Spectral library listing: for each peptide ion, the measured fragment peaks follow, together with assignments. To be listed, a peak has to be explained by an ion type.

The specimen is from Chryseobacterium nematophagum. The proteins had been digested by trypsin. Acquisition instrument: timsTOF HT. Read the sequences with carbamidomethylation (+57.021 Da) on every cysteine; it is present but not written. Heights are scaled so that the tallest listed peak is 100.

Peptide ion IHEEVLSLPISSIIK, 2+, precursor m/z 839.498
251.149[2.23] <b2>,
380.194[11.60] <b3>,
460.318[1.34] <y4>,
495.220[1.74] <HEEV internal>,
509.235[9.12] <b4>,
509.783[1.06] <b9 2+>,
547.345[2.78] <y5>,
608.305[14.86] <b5>,
721.387[13.09] <b6>,
757.482[16.47] <y7>,
780.421[1.39] <a7>,
782.953[13.51] <y14 2+>,
790.417[3.77] <b7-H2O>,
808.423[5.98] <b7>,
870.571[5.48] <y8>,
903.496[6.32] <b8-H2O>,
921.504[2.80] <b8>,
957.599[13.57] <y9>,
1070.685[10.03] <y10>,
1131.646[1.52] <b10>,
1169.751[3.80] <y11>,
1298.790[4.60] <y12>,
1400.774[2.01] <b13-H2O>,
1427.842[2.27] <y13>,
1564.897[19.01] <y14>,
1677.982[100.00] <parent>
Reliability: secure

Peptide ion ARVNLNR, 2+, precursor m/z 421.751
385.219[1.25] <y3-NH3>,
402.246[4.00] <y3>,
413.239[6.57] <parent-NH3 2+>,
441.258[4.94] <b4>,
499.259[1.76] <y4-NH3>,
516.289[13.99] <y4>,
526.347[7.79] <a5>,
554.340[4.80] <b5>,
598.332[3.36] <y5-NH3>,
615.359[23.05] <y5>,
640.391[1.19] <a6>,
668.387[6.27] <b6>,
754.433[9.67] <y6-NH3>,
842.498[100.00] <parent>
Reliability: secure